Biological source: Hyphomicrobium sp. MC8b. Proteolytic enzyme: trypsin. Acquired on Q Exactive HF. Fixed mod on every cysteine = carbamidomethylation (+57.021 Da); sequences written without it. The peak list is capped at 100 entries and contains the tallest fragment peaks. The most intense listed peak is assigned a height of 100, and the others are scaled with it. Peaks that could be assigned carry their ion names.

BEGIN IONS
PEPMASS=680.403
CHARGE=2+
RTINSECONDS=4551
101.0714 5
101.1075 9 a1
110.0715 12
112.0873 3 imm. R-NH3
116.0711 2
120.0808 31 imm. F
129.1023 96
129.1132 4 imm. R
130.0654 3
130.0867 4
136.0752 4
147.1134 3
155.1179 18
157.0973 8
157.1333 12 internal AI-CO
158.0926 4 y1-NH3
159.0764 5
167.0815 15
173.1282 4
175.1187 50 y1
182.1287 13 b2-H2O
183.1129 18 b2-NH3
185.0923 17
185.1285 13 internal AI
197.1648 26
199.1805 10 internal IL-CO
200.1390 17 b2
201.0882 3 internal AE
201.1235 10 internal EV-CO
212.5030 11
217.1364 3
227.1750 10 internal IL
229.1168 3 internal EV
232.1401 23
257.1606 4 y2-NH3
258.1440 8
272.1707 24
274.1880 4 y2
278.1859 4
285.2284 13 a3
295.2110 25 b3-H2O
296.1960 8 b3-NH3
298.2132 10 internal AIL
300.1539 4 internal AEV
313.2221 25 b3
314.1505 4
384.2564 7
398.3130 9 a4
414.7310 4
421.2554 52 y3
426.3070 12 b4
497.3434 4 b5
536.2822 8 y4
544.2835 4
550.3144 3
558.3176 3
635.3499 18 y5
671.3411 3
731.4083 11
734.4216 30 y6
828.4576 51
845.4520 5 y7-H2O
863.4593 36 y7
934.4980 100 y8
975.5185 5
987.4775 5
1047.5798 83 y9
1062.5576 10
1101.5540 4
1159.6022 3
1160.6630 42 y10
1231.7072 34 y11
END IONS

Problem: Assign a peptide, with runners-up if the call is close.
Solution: KAILAEVVDFVR [99%]

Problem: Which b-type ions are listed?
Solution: b2, b3, b4 and b5.

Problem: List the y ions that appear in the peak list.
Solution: y1, y2, y3, y4, y5, y6, y7, y8, y9, y10 and y11.

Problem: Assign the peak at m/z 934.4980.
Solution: The signal at m/z 934.4980 is annotated y8: the last 8 residues (AEVVDFVR), charge 1+.

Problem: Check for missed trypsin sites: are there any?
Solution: Missed cleavage count: 1; located after K1.